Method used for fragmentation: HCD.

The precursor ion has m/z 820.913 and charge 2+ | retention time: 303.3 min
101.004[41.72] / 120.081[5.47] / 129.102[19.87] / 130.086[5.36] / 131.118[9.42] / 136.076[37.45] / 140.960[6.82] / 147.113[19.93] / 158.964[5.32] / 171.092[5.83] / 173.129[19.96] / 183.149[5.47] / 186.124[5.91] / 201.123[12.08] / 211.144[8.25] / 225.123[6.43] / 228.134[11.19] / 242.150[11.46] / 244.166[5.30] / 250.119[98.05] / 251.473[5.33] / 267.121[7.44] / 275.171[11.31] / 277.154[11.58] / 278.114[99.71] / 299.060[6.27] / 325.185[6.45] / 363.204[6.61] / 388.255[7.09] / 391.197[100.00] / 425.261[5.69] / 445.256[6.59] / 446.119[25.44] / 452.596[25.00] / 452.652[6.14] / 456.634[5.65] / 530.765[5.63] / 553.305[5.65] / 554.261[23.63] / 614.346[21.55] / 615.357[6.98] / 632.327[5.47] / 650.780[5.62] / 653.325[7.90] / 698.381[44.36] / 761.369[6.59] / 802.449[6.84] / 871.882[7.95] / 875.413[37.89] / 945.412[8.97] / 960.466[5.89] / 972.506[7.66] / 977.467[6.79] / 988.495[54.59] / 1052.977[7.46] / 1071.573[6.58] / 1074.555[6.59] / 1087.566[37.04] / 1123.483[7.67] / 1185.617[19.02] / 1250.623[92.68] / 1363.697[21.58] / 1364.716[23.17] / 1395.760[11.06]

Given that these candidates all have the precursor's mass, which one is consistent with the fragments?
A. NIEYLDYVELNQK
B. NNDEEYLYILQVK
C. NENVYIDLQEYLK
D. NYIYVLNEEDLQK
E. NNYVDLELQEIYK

D - NYIYVLNEEDLQK. Matched b and y ions by option: 3 for A, 1 for B, 1 for C, 14 for D and 1 for E.

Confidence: 0.99
Fragment annotation: 147.113 (y1), 275.171 (y2), 388.255 (y3), 632.327 (y5), 761.369 (y6), 875.413 (y7), 988.495 (y8), 1087.566 (y9), 1250.623 (y10), 1363.697 (y11), 278.114 (b2), 391.197 (b3), 554.261 (b4), 653.325 (b5), 129.102 (y1-18), 130.086 (y1-17), 250.119 (a2), 363.204 (a3), 228.134 (internal-LN), 242.150 (internal-LQ), 277.154 (internal-YI), 136.076 (immonium Y)